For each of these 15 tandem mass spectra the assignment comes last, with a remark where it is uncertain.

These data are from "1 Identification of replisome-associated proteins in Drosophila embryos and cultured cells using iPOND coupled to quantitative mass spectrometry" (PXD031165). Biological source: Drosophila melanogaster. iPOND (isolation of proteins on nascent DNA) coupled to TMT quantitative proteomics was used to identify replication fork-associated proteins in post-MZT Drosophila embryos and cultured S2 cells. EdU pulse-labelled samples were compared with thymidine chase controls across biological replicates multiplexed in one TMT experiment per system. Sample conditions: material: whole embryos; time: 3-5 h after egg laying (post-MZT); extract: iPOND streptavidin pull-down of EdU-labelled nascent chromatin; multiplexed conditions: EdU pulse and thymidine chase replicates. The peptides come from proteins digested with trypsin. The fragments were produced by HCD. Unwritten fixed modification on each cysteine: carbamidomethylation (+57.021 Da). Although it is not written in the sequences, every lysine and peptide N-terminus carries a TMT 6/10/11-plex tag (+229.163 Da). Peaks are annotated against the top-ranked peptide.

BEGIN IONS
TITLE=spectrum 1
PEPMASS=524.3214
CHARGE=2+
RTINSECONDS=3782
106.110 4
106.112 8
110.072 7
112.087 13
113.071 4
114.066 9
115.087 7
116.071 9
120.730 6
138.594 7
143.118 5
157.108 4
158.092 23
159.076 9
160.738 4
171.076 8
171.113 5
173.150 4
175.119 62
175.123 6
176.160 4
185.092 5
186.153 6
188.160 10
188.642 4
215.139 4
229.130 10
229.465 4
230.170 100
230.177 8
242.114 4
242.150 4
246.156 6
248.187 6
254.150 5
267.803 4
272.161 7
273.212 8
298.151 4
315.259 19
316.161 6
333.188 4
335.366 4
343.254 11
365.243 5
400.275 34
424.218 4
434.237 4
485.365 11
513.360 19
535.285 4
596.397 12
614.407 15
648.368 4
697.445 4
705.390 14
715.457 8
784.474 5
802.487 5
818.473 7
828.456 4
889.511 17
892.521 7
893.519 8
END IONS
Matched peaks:
y1	175.119
y2	246.156
y3	333.188
y4	434.237
y5	535.285
y6	648.368
y7	705.390
b1	343.254
b2	400.275
b3	513.360
b4	614.407
b5	715.457
b6	802.487
y1-H2O	157.108
y1-NH3	158.092
y2-NH3	229.130
y3-NH3	316.161
b4-H2O	596.397
b5-H2O	697.445
b6-H2O	784.474
a1	315.259
a3	485.365
internal GL-CO	143.118
internal SA	159.076
internal GL	171.113
internal LT	215.139
internal GLT-H2O	254.150
internal GLT	272.161
R-NH3 immonium	112.087
tag ion	230.170
Top hit: IGLTTSAR
Certainty: 90%
PTMs: only the fixed ones
Matched intensity: 68%
Neutral mass: 1046.628 Da
Residues whose order the peaks leave open: none

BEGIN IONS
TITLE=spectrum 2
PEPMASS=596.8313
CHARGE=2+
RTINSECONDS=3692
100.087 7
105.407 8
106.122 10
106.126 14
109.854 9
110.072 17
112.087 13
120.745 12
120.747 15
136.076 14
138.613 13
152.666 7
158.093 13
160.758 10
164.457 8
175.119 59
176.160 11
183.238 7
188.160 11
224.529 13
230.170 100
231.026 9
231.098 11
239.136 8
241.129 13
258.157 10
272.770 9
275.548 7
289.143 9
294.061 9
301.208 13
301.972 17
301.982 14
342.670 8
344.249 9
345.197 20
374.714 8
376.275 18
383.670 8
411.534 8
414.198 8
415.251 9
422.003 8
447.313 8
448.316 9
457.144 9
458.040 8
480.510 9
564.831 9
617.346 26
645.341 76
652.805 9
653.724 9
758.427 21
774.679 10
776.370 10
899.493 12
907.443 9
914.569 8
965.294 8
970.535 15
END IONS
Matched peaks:
y1	175.119
b1	301.208
b2	415.251
b4	645.341
b5	758.427
y1-NH3	158.093
y2-CH4SO	258.157
a4	617.346
precursor-CH4SO^2	564.831
R-NH3 immonium	112.087
tag ion	230.170
Top hit: ANTEILM[+15.9949]R
Certainty: 98%
PTMs: oxidation on M7
Matched intensity: 40%
Neutral mass: 1191.648 Da
Residues whose order the peaks leave open: T3-E4, L6-M7

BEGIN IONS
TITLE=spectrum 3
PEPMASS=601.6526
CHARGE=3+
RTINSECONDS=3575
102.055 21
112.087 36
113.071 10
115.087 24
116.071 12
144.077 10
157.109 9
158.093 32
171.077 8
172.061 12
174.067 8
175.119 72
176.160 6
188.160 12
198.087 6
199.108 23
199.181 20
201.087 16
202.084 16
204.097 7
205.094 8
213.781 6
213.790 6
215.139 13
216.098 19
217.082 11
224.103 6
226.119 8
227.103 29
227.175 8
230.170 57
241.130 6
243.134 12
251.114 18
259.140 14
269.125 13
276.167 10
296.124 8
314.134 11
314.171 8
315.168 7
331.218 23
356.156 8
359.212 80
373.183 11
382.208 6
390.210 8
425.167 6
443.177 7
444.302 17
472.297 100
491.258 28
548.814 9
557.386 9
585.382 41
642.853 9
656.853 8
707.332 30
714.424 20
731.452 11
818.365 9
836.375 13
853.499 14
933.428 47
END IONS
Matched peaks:
y1	175.119
y2	276.167
y3	390.210
y4	491.258
y6	707.332
y7	836.375
y8	933.428
b1	359.212
b2	472.297
b3	585.382
b4	714.424
b7^2	548.814
b9^2	656.853
y1-H2O	157.109
y1-NH3	158.093
y2-NH3	259.140
y3-NH3	373.183
y7-H2O	818.365
b5-NH3	853.499
a1	331.218
a2	444.302
a3	557.386
internal TN-H2O	198.087
internal PE-CO	199.108
internal LI-CO	199.181
internal IE-CO	215.139
internal TN	216.098
internal ES	217.082
internal PE	227.103
internal LI	227.175
internal IE	243.134
internal PES-H2O	296.124
internal PES	314.134
internal PESE	443.177
E immonium	102.055
R-NH3 immonium	112.087
tag ion	230.170
Top hit: ELIERPESETNTR
Certainty: 99%
PTMs: only the fixed ones
Matched intensity: 77%
Neutral mass: 1801.936 Da
Residues whose order the peaks leave open: S8-E9

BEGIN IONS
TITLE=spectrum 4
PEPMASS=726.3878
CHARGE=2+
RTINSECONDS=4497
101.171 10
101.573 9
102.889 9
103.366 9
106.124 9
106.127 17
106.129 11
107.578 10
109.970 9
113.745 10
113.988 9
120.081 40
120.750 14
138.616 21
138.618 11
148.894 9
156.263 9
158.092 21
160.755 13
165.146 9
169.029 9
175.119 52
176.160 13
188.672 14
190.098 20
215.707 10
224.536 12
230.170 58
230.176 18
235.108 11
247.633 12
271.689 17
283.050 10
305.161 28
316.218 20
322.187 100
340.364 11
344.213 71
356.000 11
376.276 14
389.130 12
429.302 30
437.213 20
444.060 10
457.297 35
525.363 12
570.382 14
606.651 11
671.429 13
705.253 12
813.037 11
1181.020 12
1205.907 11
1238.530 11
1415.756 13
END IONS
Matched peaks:
y1	175.119
y2	322.187
y3	437.213
b1	344.213
b2	457.297
b3	570.382
b4	671.429
y1-NH3	158.092
y2-NH3	305.161
a1	316.218
a2	429.302
internal TGDD	389.130
F immonium	120.081
tag ion	230.170
Top hit: NLITATGDDFR
Certainty: 99%
PTMs: only the fixed ones
Matched intensity: 52%
Neutral mass: 1450.761 Da
Residues whose order the peaks leave open: A5-D8

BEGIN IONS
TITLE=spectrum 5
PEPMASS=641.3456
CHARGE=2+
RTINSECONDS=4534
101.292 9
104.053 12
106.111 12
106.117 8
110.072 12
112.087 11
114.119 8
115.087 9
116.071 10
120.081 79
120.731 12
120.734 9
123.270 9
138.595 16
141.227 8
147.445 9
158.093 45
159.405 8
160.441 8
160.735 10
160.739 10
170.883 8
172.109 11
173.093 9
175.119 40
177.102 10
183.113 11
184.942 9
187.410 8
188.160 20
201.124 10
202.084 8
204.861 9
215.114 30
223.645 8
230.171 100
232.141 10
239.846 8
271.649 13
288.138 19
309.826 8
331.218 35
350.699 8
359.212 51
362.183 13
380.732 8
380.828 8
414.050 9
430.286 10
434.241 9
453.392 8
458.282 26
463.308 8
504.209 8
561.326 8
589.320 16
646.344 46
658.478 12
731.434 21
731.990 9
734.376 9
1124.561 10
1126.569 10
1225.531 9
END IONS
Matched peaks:
y1	175.119
y2	232.141
b1	359.212
b2	458.282
b3	589.320
b4	646.344
y1-NH3	158.093
y2-NH3	215.114
y3-NH3	362.183
a1	331.218
a2	430.286
a3	561.326
internal IS-H2O	183.113
internal IS	201.124
internal VMG	288.138
M immonium	104.053
R-NH3 immonium	112.087
F immonium	120.081
tag ion	230.171
Top hit: EVMGISGFGR
Certainty: 75%
Neutral mass: 1280.677 Da

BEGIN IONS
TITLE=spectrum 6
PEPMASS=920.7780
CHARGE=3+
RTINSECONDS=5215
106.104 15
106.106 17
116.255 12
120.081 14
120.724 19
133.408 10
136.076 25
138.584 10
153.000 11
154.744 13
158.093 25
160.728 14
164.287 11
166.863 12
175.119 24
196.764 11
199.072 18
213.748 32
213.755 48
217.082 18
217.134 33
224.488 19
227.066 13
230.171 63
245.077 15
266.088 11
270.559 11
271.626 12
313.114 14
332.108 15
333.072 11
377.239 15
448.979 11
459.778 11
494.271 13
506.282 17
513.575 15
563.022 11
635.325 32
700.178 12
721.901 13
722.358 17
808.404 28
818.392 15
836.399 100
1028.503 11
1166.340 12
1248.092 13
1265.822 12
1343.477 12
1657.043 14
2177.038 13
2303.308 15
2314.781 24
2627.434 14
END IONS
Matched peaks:
y1	175.119
y4	494.271
b1	377.239
b2	506.282
b3	635.325
b4	722.358
b5	836.399
y1-NH3	158.093
b5-H2O	818.392
a5	808.404
internal SED	332.108
F immonium	120.081
Y immonium	136.076
tag ion	230.171
Top hit: FEESNPFISEDEDIQVASVGYR
Certainty: 90%
PTMs: only the fixed ones
Matched intensity: 39%
Neutral mass: 2759.312 Da
Residues whose order the peaks leave open: P6-S18, V19-Y21

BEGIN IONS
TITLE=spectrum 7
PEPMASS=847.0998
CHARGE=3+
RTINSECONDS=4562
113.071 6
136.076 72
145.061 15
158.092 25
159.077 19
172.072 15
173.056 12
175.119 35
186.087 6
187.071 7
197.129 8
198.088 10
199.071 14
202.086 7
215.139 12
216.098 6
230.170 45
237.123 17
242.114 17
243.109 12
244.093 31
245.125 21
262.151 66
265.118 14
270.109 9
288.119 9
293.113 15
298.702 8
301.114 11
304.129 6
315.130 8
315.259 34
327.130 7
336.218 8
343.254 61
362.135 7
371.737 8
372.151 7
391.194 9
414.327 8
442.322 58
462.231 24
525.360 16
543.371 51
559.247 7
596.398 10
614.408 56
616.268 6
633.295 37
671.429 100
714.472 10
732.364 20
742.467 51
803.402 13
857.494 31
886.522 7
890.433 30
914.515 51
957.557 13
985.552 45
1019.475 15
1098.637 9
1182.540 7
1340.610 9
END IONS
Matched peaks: nothing assigned
Top hit: unidentified
Neutral mass: 2538.278 Da

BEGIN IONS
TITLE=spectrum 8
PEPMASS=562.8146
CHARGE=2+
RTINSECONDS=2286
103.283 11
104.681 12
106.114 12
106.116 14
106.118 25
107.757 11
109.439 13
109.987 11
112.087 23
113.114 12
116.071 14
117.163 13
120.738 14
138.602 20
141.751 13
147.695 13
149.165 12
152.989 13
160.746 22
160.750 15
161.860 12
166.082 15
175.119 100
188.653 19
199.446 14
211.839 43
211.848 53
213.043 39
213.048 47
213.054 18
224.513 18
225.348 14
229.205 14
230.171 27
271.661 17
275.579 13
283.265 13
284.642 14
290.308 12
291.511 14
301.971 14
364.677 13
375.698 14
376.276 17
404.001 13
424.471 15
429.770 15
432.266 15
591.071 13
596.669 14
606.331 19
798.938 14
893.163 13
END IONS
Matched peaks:
y1	175.119
b2	432.266
b4	606.331
R-NH3 immonium	112.087
tag ion	230.171
Top hit: TTSSSTRR
Certainty: 30%
Neutral mass: 1123.615 Da

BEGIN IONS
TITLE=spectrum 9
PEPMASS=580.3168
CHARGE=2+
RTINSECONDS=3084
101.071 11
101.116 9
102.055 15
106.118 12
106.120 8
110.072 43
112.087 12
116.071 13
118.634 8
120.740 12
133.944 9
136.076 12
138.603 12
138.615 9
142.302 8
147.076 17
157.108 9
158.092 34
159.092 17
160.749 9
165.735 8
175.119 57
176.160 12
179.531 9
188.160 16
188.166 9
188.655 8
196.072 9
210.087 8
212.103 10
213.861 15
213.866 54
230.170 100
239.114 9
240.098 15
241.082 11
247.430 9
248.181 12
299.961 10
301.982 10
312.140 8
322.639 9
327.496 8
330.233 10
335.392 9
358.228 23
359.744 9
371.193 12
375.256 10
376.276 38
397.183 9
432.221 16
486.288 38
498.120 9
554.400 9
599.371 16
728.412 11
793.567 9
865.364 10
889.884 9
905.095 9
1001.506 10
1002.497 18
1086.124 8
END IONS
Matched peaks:
y1	175.119
y3	432.221
b1	358.228
b2	486.288
b3	599.371
b4	728.412
y1-H2O	157.108
y1-NH3	158.092
a1	330.233
internal QLE	371.193
Q immonium	101.071
E immonium	102.055
R-NH3 immonium	112.087
tag ion	230.170
Top hit: QQLEQER
Certainty: 25%
Neutral mass: 1158.619 Da

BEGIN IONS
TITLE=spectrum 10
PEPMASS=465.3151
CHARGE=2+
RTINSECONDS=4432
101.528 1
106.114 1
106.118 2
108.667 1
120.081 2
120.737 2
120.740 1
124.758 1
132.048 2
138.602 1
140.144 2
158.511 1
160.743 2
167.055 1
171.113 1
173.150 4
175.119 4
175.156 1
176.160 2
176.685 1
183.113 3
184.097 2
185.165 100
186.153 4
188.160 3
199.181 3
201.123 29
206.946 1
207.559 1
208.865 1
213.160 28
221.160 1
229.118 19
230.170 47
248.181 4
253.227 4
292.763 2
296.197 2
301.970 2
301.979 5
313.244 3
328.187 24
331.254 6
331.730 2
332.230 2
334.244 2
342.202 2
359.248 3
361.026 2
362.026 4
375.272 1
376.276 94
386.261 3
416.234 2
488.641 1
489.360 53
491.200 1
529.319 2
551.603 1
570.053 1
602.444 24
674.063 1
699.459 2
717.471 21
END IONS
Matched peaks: nothing assigned
Top hit: no reliable match
Neutral mass: 928.616 Da

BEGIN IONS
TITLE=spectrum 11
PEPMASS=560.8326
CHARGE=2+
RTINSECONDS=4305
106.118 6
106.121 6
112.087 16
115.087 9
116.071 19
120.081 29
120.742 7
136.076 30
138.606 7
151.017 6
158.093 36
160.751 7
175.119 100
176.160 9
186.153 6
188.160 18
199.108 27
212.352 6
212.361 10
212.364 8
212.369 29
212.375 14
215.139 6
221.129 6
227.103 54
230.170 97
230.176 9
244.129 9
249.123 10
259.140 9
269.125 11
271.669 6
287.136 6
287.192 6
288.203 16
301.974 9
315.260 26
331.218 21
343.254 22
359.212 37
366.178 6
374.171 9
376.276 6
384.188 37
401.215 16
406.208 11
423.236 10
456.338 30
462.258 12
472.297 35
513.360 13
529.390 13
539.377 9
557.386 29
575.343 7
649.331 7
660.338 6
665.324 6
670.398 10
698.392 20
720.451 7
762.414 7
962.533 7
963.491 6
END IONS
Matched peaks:
y1	175.119
y3	401.215
y5	665.324
b1	343.254
b2	456.338
b3	557.386
b4	720.451
y1-NH3	158.093
y2-NH3	287.136
y3-NH3	384.188
b3-H2O	539.377
a1	315.260
a3	529.390
R-NH3 immonium	112.087
Y immonium	136.076
tag ion	230.170
Top hit: ILTYPER
Certainty: 45%
Neutral mass: 1119.651 Da

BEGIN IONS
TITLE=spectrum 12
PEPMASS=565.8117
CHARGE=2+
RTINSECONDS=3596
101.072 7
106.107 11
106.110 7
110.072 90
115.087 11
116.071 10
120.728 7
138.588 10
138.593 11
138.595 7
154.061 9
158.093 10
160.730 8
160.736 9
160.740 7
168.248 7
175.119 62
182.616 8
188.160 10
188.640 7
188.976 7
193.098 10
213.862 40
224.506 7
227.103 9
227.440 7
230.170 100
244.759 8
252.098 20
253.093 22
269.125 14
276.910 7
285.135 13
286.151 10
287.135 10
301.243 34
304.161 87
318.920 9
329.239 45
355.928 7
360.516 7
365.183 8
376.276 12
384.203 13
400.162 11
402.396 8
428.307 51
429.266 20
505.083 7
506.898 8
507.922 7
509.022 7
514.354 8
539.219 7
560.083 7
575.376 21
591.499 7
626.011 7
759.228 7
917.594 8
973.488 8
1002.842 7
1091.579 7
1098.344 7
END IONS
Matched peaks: nothing assigned
Top hit: unknown
Neutral mass: 1129.609 Da

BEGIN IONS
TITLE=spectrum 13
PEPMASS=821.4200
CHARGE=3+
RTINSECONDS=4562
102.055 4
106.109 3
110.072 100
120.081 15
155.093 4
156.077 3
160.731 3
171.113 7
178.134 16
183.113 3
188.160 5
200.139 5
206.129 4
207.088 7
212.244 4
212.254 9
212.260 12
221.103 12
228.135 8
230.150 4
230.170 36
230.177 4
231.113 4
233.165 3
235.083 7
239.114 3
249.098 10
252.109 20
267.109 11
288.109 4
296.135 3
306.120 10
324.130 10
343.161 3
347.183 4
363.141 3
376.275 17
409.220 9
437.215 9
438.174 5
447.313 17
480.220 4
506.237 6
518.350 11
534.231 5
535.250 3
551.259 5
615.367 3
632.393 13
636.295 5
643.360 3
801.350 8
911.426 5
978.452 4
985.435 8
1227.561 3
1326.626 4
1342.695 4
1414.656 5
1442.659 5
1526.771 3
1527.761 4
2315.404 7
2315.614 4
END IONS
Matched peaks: nothing assigned
Top hit: unknown
Neutral mass: 2461.238 Da

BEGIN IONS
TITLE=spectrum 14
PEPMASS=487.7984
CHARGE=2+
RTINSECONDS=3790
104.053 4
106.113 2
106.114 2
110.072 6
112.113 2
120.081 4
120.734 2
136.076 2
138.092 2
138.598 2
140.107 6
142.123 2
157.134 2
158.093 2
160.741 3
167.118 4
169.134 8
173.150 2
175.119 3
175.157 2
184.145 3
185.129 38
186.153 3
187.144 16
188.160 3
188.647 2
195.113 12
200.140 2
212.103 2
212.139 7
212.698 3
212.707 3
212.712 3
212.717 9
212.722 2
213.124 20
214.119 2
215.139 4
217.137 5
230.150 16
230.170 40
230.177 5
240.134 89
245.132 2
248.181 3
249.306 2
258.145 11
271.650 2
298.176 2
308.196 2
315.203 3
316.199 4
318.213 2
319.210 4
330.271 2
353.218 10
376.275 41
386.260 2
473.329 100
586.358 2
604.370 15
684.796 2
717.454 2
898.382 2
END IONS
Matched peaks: nothing assigned
Top hit: no peptide assigned
Neutral mass: 973.582 Da

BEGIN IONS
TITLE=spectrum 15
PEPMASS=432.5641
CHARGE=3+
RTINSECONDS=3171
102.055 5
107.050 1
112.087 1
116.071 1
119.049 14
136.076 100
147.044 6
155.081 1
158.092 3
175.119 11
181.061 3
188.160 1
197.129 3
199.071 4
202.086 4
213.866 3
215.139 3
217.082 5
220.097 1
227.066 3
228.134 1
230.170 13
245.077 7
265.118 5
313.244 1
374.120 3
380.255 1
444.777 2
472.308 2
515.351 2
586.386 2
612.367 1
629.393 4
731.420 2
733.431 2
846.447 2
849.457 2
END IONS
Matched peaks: nothing assigned
Top hit: no peptide assigned
Neutral mass: 1294.670 Da